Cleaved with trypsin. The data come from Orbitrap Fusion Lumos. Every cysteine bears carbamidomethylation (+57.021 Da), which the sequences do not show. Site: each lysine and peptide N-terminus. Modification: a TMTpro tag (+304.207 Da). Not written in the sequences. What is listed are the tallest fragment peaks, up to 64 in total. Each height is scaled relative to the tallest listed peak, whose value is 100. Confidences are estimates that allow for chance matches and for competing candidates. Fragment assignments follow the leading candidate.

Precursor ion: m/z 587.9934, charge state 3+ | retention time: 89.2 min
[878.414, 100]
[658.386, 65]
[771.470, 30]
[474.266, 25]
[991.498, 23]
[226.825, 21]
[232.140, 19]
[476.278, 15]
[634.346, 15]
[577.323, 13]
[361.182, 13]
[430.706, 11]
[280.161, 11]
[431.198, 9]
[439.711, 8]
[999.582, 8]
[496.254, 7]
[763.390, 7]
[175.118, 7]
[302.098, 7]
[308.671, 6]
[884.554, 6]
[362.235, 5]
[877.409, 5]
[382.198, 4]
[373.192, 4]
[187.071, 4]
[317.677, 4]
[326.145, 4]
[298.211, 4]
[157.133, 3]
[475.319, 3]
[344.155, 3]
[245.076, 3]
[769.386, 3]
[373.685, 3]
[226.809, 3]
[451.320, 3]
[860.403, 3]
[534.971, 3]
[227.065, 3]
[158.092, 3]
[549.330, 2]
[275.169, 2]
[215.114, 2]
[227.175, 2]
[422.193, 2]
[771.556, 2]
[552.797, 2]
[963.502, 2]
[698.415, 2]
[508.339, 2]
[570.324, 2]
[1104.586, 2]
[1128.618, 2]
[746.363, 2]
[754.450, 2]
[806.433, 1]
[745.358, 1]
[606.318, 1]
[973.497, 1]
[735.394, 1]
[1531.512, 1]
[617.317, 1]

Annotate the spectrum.
175.118 = y_1+; 232.140 = y_2+; 361.182 = y_3+; 474.266 = y_4+; 658.386 = y_6+; 771.470 = y_7+; 884.554 = y_8+; 999.582 = y_9+; 1128.618 = y_10+; 362.235 = b_1+; 476.278 = b_2+; 577.323 = b_3+; 634.346 = b_4+; 763.390 = b_5+; 878.414 = b_6+; 991.498 = b_7+; 1104.586 = b_8+; 158.092 = y_1-NH3+; 215.114 = y_2-NH3+; 344.155 = y_3-NH3+; 570.324 = y_5-NH3+; 754.450 = y_7-NH3+; 617.317 = b_4-NH3+; 746.363 = b_5-NH3+; 860.403 = b_6-H2O+; 973.497 = b_7-H2O+; 549.330 = a_3+; 735.394 = a_5+; 963.502 = a_7+; 187.071 = internal GE; 227.065 = internal EN(+0.98)-H2O; 227.175 = internal LL; 245.076 = internal EN(+0.98); 298.211 = internal LLA; 302.098 = internal GEN(+0.98)

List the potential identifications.
  GNTGEN(+0.98)LLALLEGR, probability 99%

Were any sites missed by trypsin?
Count: 0.

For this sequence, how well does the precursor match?
With a calculated m/z of 587.9937, the error comes to -0.5 ppm.

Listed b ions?
b1, b2, b3, b4, b5, b6, b7 and b8.

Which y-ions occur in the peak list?
y1, y2, y3, y4, y6, y7, y8, y9 and y10.